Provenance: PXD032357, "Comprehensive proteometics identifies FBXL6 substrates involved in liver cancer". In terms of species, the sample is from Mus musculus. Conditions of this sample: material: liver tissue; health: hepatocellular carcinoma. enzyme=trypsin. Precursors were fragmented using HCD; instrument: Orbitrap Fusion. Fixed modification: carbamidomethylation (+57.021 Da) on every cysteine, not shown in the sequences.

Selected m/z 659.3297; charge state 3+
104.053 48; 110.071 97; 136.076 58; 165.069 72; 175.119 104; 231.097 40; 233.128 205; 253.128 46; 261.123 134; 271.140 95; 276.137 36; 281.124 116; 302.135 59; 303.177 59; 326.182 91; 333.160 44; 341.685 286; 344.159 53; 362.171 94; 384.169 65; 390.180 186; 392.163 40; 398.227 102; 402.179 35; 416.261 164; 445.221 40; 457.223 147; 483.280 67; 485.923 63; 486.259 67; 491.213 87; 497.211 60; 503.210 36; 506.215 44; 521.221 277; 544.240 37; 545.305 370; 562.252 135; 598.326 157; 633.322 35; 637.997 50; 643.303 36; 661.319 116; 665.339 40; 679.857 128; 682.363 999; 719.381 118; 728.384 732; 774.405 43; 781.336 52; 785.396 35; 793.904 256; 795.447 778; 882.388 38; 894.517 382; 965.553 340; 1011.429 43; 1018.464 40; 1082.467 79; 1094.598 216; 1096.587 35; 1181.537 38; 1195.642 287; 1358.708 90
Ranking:
#1 M[Oxidation]K[GG]MPYTEAVIHEIQR, 99%
PTMs: oxidation on M1 and a diglycine remnant of ubiquitin on K2 | Monoisotopic mass: 1974.9656 Da | Precursor mass error: +0.9 ppm | Cleavages seen: 13 of 14 | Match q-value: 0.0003 | Neutral mass: 1974.967 Da
Interpreted peaks: M immonium (104.053); H immonium (110.071); Y immonium (136.076); y1 (175.119); int(TE) (231.097); int(PY-CO) (233.128); int(PY) (261.123); int(TEA) (302.135); y2 (303.177); b2-CH4SO (326.182); y5^2 (341.685); int(PYT-H2O) (344.159); int(PYT) (362.171); b2 (390.180); int(MPY) (392.163); y6^2 (398.227); y3 (416.261); b3-CH4SO (457.223); y8^2 (483.280); y12^3 (485.923); y12^3 13C (486.259); int(PYTE) (491.213); b7-H2O^2 (497.211); b3-H2O (503.210); b7^2 (506.215); b3 (521.221); y4 (545.305); int(PYTEA) (562.252); y10^2 (598.326); p-CH4SO^3 (637.997); int(PYTEAV) (661.319); y5-NH3 (665.339); y11^2 (679.857); y5 (682.363); y12-H2O^2 (719.381); y12^2 (728.384); b5 (781.336); y13-NH3^2 (785.396); y13^2 (793.904); y6 (795.447); b6 (882.388); y7 (894.517); y8 (965.553); b7 (1011.429); b8-CH4SO (1018.464); b8 (1082.467); y9 (1094.598); b9 (1181.537); y10 (1195.642); y11 (1358.708)